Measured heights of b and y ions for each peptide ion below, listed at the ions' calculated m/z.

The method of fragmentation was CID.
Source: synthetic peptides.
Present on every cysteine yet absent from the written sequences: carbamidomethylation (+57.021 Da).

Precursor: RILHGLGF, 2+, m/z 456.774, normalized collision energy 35
• 374.235 — 1.000 "b7^2"
• 289.182 — 0.570 "b5^2"
• 520.335 — 0.470 "b4"
• 345.724 — 0.450 "b6^2"
• 383.277 — 0.330 "b3"
• 577.357 — 0.230 "b5"
• 223.108 — 0.220 "y2"
• 260.671 — 0.140 "b4^2"
• 530.272 — 0.140 "y5"
• 690.441 — 0.130 "b6"
• 393.213 — 0.110 "y4"
• 166.086 — 0.090 "y1"
• 378.724 — 0.050 "y7^2"
• 747.462 — 0.040 "b7"
• 336.192 — 0.030 "y3"
• 643.356 — 0.030 "y6"
• 270.192 — 0.020 "b2"

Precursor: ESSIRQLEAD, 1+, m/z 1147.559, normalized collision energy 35
• 943.484 — 1.000 "b8"
• 1014.521 — 0.940 "b9"
• 1018.516 — 0.870 "y9"
• 814.442 — 0.150 "b7"
• 573.299 — 0.140 "b5"
• 931.484 — 0.110 "y8"
• 701.358 — 0.070 "b6"
• 844.452 — 0.070 "y7"
• 731.368 — 0.040 "y6"

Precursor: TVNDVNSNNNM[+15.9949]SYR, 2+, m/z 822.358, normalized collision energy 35
• 1115.453 — 1.000 "y9"
• 722.299 — 0.950 "y12^2"
• 1001.411 — 0.470 "y8"
• 800.336 — 0.320 "y6"
• 425.214 — 0.230 "y3"
• 914.378 — 0.220 "y7"
• 686.293 — 0.210 "y5"
• 529.262 — 0.170 "b5"
• 1214.522 — 0.140 "y10"
• 430.193 — 0.120 "b4"
• 730.337 — 0.110 "b7"
• 572.250 — 0.100 "y4"
• 1329.549 — 0.100 "y11"
• 1469.596 — 0.100 "b13"
• 643.305 — 0.090 "b6"
• 338.182 — 0.070 "y2"
• 1219.501 — 0.070 "b11"
• 665.278 — 0.060 "y11^2"
• 958.422 — 0.060 "b9"
• 607.765 — 0.050 "y10^2"
• 501.209 — 0.040 "y8^2"
• 844.380 — 0.030 "b8"
• 315.166 — 0.020 "b3"
• 1072.465 — 0.020 "b10"
• 1443.592 — 0.020 "y12"

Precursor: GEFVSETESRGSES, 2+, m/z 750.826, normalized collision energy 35
• 698.305 — 1.000 "b13^2"
• 1068.444 — 0.458 "y10"
• 1122.506 — 0.372 "b10"
• 1266.560 — 0.287 "b12"
• 622.279 — 0.277 "y6"
• 852.369 — 0.223 "y8"
• 657.794 — 0.192 "y12^2"
• 649.283 — 0.181 "b6"
• 334.140 — 0.149 "b3"
• 981.412 — 0.128 "y9"
• 535.247 — 0.117 "y5"
• 433.208 — 0.106 "b4"
• 633.784 — 0.106 "b12^2"
• 879.373 — 0.106 "b8"
• 379.146 — 0.074 "y4"
• 1179.528 — 0.074 "b11"
• 590.267 — 0.064 "b11^2"
• 966.405 — 0.064 "b9"
• 1167.512 — 0.064 "y11"
• 520.240 — 0.053 "b5"
• 561.757 — 0.053 "b10^2"
• 235.092 — 0.032 "y2"
• 584.260 — 0.032 "y11^2"
• 322.124 — 0.021 "y3"
• 376.164 — 0.011 "y7^2"
• 722.315 — 0.011 "y13^2"

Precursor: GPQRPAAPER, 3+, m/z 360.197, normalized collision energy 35
• 462.754 — 1.000 "y8^2"
• 339.688 — 0.830 "b7^2"
• 401.214 — 0.480 "y3"
• 398.725 — 0.440 "y7^2"
• 201.111 — 0.250 "y3^2"
• 304.162 — 0.180 "y2"
• 320.674 — 0.110 "y6^2"
• 175.119 — 0.090 "y1"
• 220.124 — 0.090 "b4^2"
• 452.735 — 0.090 "b9^2"
• 472.251 — 0.090 "y4"
• 678.368 — 0.090 "b7"
• 155.081 — 0.080 "b2"
• 439.241 — 0.080 "b4"
• 268.651 — 0.060 "b5^2"
• 640.341 — 0.050 "y6"
• 543.289 — 0.040 "y5"
• 236.629 — 0.030 "y4^2"
• 511.281 — 0.030 "y9^2"
• 283.140 — 0.020 "b3"
• 388.214 — 0.020 "b8^2"
• 607.331 — 0.020 "b6"

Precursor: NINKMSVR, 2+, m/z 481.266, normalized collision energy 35
• 734.398 — 1.000 "y6"
• 492.260 — 0.622 "y4"
• 367.703 — 0.459 "y6^2"
• 424.245 — 0.324 "y7^2"
• 620.355 — 0.324 "y5"
• 361.219 — 0.216 "y3"
• 175.119 — 0.189 "y1"
• 228.134 — 0.189 "b2"
• 470.272 — 0.162 "b4"
• 787.413 — 0.135 "b7"
• 601.313 — 0.108 "b5"
• 342.177 — 0.081 "b3"
• 394.210 — 0.081 "b7^2"
• 688.345 — 0.081 "b6"
• 274.187 — 0.054 "y2"
• 301.160 — 0.027 "b5^2"

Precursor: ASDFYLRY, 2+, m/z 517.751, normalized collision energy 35
• 853.420 — 1.000 "b7"
• 614.330 — 0.868 "y4"
• 427.214 — 0.675 "b7^2"
• 182.081 — 0.614 "y1"
• 451.266 — 0.614 "y3"
• 876.425 — 0.506 "y6"
• 338.182 — 0.410 "y2"
• 761.398 — 0.361 "y5"
• 584.235 — 0.325 "b5"
• 421.172 — 0.289 "b4"
• 697.319 — 0.217 "b6"
• 274.103 — 0.169 "b3"
• 438.716 — 0.157 "y6^2"
• 482.232 — 0.084 "y7^2"
• 159.076 — 0.072 "b2"
• 963.457 — 0.036 "y7"

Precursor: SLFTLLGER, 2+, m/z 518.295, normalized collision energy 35
• 361.183 — 1.000 "y3"
• 835.467 — 0.873 "y7"
• 474.267 — 0.809 "y4"
• 675.408 — 0.553 "b6"
• 418.237 — 0.532 "y7^2"
• 688.399 — 0.468 "y6"
• 562.324 — 0.383 "b5"
• 201.123 — 0.319 "b2"
• 587.351 — 0.255 "y5"
• 175.119 — 0.213 "y1"
• 348.192 — 0.192 "b3"
• 449.239 — 0.170 "b4"
• 304.162 — 0.149 "y2"
• 732.429 — 0.106 "b7"
• 861.472 — 0.064 "b8"

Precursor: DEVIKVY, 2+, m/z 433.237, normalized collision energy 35
• 621.397 — 1.000 "y5"
• 522.329 — 0.810 "y4"
• 245.077 — 0.770 "b2"
• 344.145 — 0.400 "b3"
• 684.393 — 0.310 "b6"
• 182.081 — 0.230 "y1"
• 409.245 — 0.200 "y3"
• 457.229 — 0.120 "b4"
• 281.150 — 0.060 "y2"
• 342.700 — 0.050 "b6^2"
• 585.324 — 0.030 "b5"
• 311.202 — 0.020 "y5^2"
• 375.723 — 0.020 "y6^2"

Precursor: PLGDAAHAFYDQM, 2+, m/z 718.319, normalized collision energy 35
• 643.794 — 1.000 "b12^2"
• 880.431 — 0.770 "b9"
• 579.764 — 0.650 "b11^2"
• 1043.495 — 0.640 "b10"
• 1158.521 — 0.640 "b11"
• 662.326 — 0.490 "b7"
• 733.363 — 0.370 "b8"
• 1225.494 — 0.330 "y11"
• 556.207 — 0.230 "y4"
• 703.276 — 0.210 "y5"
• 383.193 — 0.190 "b4"
• 911.372 — 0.180 "y7"
• 1053.446 — 0.180 "y9"
• 774.313 — 0.130 "y6"
• 278.117 — 0.110 "y2"
• 393.144 — 0.110 "y3"
• 525.267 — 0.090 "b6"
• 982.409 — 0.090 "y8"
• 1286.580 — 0.080 "b12"
• 522.251 — 0.070 "b10^2"
• 440.719 — 0.050 "b9^2"
• 454.230 — 0.050 "b5"
• 669.793 — 0.040 "y12^2"
• 268.166 — 0.030 "b3"
• 1168.473 — 0.030 "y10"
• 1338.578 — 0.030 "y12"
• 211.144 — 0.020 "b2"
• 367.185 — 0.020 "b8^2"
• 456.189 — 0.020 "y7^2"
• 613.251 — 0.010 "y11^2"

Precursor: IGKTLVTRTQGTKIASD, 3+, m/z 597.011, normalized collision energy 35
• 745.912 — 1.000 "y14^2"
• 638.846 — 0.300 "y12^2"
• 695.388 — 0.250 "y13^2"
• 838.471 — 0.160 "y16^2"
• 400.255 — 0.090 "b4"
• 749.459 — 0.090 "b14^2"
• 299.208 — 0.060 "b3"
• 513.340 — 0.060 "b5"
• 784.978 — 0.060 "b15^2"
• 809.960 — 0.060 "y15^2"
• 538.788 — 0.050 "y10^2"
• 435.282 — 0.040 "b8^2"
• 589.312 — 0.040 "y11^2"
• 691.362 — 0.040 "y7"
• 692.917 — 0.040 "b13^2"
• 549.835 — 0.030 "b10^2"
• 578.346 — 0.030 "b11^2"
• 612.408 — 0.030 "b6"
• 628.870 — 0.030 "b12^2"
• 713.456 — 0.030 "b7"
• 221.077 — 0.020 "y2"
• 485.806 — 0.020 "b9^2"
• 533.293 — 0.020 "y5"
• 828.494 — 0.020 "b16^2"
• 317.674 — 0.010 "y6^2"
• 819.421 — 0.010 "y8"
• 869.557 — 0.010 "b8"
• 920.468 — 0.010 "y9"

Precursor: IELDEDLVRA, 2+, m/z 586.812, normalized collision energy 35
• 930.489 — 1.000 "y8"
• 542.288 — 0.710 "b9^2"
• 243.134 — 0.360 "b2"
• 817.405 — 0.360 "y7"
• 702.378 — 0.160 "y6"
• 246.156 — 0.150 "y2"
• 573.336 — 0.140 "y5"
• 927.467 — 0.130 "b8"
• 345.224 — 0.100 "y3"
• 465.748 — 0.090 "y8^2"
• 471.245 — 0.090 "b4"
• 458.309 — 0.080 "y4"
• 356.218 — 0.070 "b3"
• 828.399 — 0.060 "b7"
• 1059.532 — 0.060 "y9"
• 715.314 — 0.050 "b6"
• 530.269 — 0.030 "y9^2"
• 600.288 — 0.030 "b5"

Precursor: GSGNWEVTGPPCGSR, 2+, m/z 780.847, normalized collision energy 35
• 831.363 — 1.000 "b8"
• 730.315 — 0.920 "b7"
• 673.309 — 0.840 "y6"
• 930.446 — 0.380 "y9"
• 1059.489 — 0.290 "y10"
• 752.336 — 0.200 "y14^2"
• 888.385 — 0.180 "b9"
• 1245.568 — 0.120 "y11"
• 502.204 — 0.080 "b5"
• 316.125 — 0.060 "b4"
• 631.247 — 0.060 "b6"
• 708.820 — 0.060 "y13^2"
• 576.256 — 0.040 "y5"
• 623.288 — 0.030 "y11^2"
• 1242.521 — 0.030 "b12"
• 319.172 — 0.020 "y3"
• 479.203 — 0.020 "y4"
• 680.309 — 0.020 "y12^2"
• 985.437 — 0.020 "b10"
• 1386.574 — 0.020 "b14"
• 1299.542 — 0.010 "b13"

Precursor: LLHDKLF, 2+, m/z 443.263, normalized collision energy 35
• 330.179 — 1.000 "y5^2"
• 659.351 — 0.310 "y5"
• 386.721 — 0.160 "y6^2"
• 720.440 — 0.110 "b6"
• 522.292 — 0.100 "y4"
• 364.234 — 0.090 "b3"
• 166.086 — 0.080 "y1"
• 360.724 — 0.080 "b6^2"
• 227.175 — 0.060 "b2"
• 607.356 — 0.050 "b5"
• 279.170 — 0.030 "y2"
• 407.265 — 0.020 "y3"
• 479.261 — 0.020 "b4"
• 772.435 — 0.020 "y6"